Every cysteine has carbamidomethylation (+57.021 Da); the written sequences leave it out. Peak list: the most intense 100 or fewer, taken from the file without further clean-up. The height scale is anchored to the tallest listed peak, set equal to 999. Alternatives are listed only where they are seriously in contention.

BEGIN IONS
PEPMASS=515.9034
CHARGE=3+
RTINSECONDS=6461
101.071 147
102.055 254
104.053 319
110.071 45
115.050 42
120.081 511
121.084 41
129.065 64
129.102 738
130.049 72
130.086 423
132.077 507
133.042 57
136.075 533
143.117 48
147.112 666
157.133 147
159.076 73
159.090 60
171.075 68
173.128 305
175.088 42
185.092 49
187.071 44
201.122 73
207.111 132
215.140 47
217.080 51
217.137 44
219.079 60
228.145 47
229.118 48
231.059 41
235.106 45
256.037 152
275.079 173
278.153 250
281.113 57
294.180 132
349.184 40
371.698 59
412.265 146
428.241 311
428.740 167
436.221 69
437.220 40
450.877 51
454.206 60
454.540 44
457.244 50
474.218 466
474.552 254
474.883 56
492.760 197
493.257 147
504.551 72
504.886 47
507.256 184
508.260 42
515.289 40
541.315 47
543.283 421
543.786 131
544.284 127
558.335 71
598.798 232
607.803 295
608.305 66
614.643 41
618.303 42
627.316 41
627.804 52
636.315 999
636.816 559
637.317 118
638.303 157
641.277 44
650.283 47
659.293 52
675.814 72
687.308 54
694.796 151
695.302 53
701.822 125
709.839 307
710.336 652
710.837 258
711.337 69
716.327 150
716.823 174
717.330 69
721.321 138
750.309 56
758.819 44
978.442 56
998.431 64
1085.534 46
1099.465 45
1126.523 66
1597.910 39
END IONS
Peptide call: NCGETELREYFK, 99%
Formula: C66H100N18O23S; Bonds covered: 10 of 11; Residues the ladder does not order: R8-E9
Identified fragments:
m/z 636.315: y10^2+
m/z 129.102: y1-H2O
m/z 147.112: y1
m/z 636.816: y10^2+ 13C
m/z 136.075: imm(Y)
m/z 120.081: imm(F)
m/z 130.086: y1-NH3
m/z 543.283: y8^2+
m/z 428.241: y6^2+
m/z 607.803: y9^2+
m/z 102.055: imm(E)
m/z 598.798: y9-H2O^2+
m/z 492.760: y7^2+
m/z 716.823: y11^2+ 13C
m/z 275.079: b2
m/z 428.740: y6^2+ 13C
m/z 716.327: y11^2+
m/z 493.257: y7^2+ 13C
m/z 294.180: y2
m/z 543.786: y8^2+ 13C
m/z 544.284: y8^2+ 13C2
m/z 637.317: y10^2+ 13C2
m/z 717.330: y11^2+ 13C2
m/z 608.305: y9^2+ 13C
m/z 371.698: y5^2+
m/z 133.042: imm(C(cam))
m/z 627.804: y10-NH3^2+
m/z 457.244: y3
m/z 121.084: imm(F) 13C
m/z 627.316: y10-H2O^2+
Likely interfering peptide: ARLAEQAERYDDMASAMK, 4+, precursor 514.74. Ions: b2 228.145, y2 278.153, b4 412.265, y4 436.221, y5 507.256, y6 638.303

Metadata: The material is from Homo sapiens. Sample details: material: colorectal tissue, microdissected cells (FFPE); clinical group: normal mucosa. MS2 fragmentation method: HCD.